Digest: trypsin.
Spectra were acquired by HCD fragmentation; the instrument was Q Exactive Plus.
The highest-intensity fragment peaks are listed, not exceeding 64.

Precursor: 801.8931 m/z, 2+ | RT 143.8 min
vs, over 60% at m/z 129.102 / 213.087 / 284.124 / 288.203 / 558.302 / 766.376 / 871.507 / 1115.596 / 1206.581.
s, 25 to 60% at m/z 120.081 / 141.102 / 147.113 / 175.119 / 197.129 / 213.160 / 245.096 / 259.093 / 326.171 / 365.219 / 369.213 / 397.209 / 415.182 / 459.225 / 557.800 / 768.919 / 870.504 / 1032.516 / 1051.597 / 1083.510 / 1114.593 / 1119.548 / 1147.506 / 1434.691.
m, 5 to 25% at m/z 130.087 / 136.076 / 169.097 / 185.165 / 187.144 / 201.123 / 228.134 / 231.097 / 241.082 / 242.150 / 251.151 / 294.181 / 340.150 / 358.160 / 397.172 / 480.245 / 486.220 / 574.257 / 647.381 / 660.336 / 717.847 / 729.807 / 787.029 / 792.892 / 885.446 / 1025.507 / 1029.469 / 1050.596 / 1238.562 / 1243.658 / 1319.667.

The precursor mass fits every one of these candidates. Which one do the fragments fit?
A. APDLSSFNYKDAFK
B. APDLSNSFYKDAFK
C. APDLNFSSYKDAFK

Candidate A: APDLSSFNYKDAFK. Matched fragment ions of the b and y series: 17 for A, 15 for B and 14 for C.

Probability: 99%
Fragment assignments: 120.08 -> immonium F, 129.10 -> y1-18, 130.09 -> y1-17, 136.08 -> immonium Y, 141.10 -> a2, 147.11 -> y1, 169.10 -> b2, 284.12 -> b3, 294.18 -> y2, 326.17 -> internal-PDL, 365.22 -> y3, 369.21 -> a4, 397.21 -> b4, 480.25 -> y4, 660.34 -> y11^2, 717.85 -> y12^2, 766.38 -> y13^2, 792.89 -> precursor-18^2, 885.45 -> y7, 1032.52 -> y8, 1119.55 -> y9, 1206.58 -> y10, 1238.56 -> b11, 1319.67 -> y11, 1434.69 -> y12